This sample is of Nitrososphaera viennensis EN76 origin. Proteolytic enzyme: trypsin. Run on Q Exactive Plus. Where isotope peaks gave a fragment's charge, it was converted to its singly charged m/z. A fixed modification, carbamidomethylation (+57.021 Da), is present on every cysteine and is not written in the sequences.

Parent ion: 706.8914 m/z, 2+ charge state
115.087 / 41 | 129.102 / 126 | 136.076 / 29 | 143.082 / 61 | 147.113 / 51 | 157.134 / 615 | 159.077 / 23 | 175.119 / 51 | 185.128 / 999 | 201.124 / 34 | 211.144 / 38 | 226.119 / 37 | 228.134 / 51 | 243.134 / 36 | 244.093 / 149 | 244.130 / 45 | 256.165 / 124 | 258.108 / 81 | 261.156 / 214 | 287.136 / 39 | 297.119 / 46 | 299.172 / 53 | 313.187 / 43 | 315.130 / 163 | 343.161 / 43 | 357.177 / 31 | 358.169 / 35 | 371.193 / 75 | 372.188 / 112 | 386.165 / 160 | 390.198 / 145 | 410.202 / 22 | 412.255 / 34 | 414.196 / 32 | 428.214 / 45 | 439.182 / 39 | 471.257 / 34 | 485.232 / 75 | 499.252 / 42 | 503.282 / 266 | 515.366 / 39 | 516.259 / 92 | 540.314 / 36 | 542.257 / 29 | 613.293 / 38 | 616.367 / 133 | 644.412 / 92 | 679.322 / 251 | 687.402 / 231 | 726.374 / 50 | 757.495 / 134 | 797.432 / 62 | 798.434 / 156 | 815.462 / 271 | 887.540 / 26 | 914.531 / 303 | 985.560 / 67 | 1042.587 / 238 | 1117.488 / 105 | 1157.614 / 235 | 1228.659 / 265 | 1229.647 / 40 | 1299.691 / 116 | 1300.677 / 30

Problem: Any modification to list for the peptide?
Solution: No, nothing to report.

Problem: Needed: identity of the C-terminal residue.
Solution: Lysine, symbol K.

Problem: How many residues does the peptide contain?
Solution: 14 residues.

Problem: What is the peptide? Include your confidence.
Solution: IAADGAVQALLENK [very high, 99%]

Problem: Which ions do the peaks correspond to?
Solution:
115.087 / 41 AA-CO internal | 129.102 / 126 y1-H2O | 136.076 / 29 n/a | 143.082 / 61 AA internal | 147.113 / 51 y1 | 157.134 / 615 a2 | 159.077 / 23 n/a | 175.119 / 51 n/a | 185.128 / 999 b2 | 201.124 / 34 n/a | 211.144 / 38 n/a | 226.119 / 37 n/a | 228.134 / 51 VQ internal | 243.134 / 36 LE internal | 244.093 / 149 EN internal | 244.130 / 45 y2-NH3 | 256.165 / 124 b3 | 258.108 / 81 AAD internal | 261.156 / 214 y2 | 287.136 / 39 n/a | 297.119 / 46 n/a | 299.172 / 53 AVQ internal | 313.187 / 43 QAL internal | 315.130 / 163 AADG internal | 343.161 / 43 DGAV internal | 357.177 / 31 LEN internal | 358.169 / 35 n/a | 371.193 / 75 b4 | 372.188 / 112 y3-H2O | 386.165 / 160 n/a | 390.198 / 145 y3 | 410.202 / 22 b5-H2O | 412.255 / 34 VQAL internal | 414.196 / 32 n/a | 428.214 / 45 b5 | 439.182 / 39 n/a | 471.257 / 34 a6 | 485.232 / 75 n/a | 499.252 / 42 b6 | 503.282 / 266 y4 | 515.366 / 39 n/a | 516.259 / 92 n/a | 540.314 / 36 n/a | 542.257 / 29 n/a | 613.293 / 38 n/a | 616.367 / 133 y5 | 644.412 / 92 n/a | 679.322 / 251 n/a | 687.402 / 231 y6 | 726.374 / 50 b8 | 757.495 / 134 n/a | 797.432 / 62 n/a | 798.434 / 156 y7-NH3 | 815.462 / 271 y7 | 887.540 / 26 n/a | 914.531 / 303 y8 | 985.560 / 67 y9 | 1042.587 / 238 y10 | 1117.488 / 105 n/a | 1157.614 / 235 y11 | 1228.659 / 265 y12 | 1229.647 / 40 n/a | 1299.691 / 116 y13 | 1300.677 / 30 n/a